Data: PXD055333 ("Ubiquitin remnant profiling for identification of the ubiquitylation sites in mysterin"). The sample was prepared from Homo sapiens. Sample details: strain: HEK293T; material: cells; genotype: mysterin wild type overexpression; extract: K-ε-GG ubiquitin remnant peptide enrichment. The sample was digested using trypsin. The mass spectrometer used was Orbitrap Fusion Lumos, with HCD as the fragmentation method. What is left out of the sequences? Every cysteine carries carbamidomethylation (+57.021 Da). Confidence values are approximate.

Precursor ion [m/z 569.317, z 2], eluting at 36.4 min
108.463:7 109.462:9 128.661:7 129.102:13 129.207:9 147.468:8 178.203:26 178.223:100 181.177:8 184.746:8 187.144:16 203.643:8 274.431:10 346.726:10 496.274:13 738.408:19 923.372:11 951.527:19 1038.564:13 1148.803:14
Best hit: VSNVK[GG]SVYK (confident, 99%)
Modified residues: a diglycine remnant of ubiquitin on K5
Chemical formula: C50H84N14O16
Cleavages seen: 4 of 8
Taxon: Homo sapiens
Observed mass: 1136.619 Da
Order not shown by the fragments: N3-V4, S6-K9
Assigned peaks: 129.10 y1-18, 496.27 y4, 738.41 y5, 951.53 y7, 1038.56 y8